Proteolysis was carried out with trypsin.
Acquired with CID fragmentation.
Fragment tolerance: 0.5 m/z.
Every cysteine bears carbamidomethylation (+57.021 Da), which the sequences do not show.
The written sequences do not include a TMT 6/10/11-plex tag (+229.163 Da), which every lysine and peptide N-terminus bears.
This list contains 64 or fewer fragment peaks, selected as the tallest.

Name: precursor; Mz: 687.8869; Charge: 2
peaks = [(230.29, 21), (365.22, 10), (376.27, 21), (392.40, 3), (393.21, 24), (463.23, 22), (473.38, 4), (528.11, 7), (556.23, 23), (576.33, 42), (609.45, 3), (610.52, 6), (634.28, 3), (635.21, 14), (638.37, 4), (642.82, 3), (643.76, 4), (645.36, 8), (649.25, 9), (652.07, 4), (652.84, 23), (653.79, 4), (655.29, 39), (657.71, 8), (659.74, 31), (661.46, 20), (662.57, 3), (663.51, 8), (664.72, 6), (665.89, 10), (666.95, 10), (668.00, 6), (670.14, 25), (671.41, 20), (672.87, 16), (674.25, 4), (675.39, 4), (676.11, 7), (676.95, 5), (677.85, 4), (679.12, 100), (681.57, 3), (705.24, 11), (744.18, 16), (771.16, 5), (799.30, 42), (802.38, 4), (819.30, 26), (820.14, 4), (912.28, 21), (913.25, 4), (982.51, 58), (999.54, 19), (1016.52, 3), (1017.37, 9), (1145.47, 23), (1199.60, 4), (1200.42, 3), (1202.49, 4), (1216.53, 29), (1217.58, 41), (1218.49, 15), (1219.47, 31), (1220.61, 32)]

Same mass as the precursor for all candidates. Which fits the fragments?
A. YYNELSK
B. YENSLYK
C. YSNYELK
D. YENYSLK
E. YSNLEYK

Choose A, YYNELSK.

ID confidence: confident, 99%
Fragment assignments:
- a1, 365.22
- y1, 376.27
- b1, 393.21
- y2, 463.23
- a2, 528.11
- b2, 556.23
- y3, 576.33
- b3, 670.14
- precursor-H2O^2, 679.12
- y4, 705.24
- b4, 799.30
- y5-NH3, 802.38
- y5, 819.30
- y5 iso1, 820.14
- b5, 912.28
- b5 iso1, 913.25
- y6, 982.51
- b6, 999.54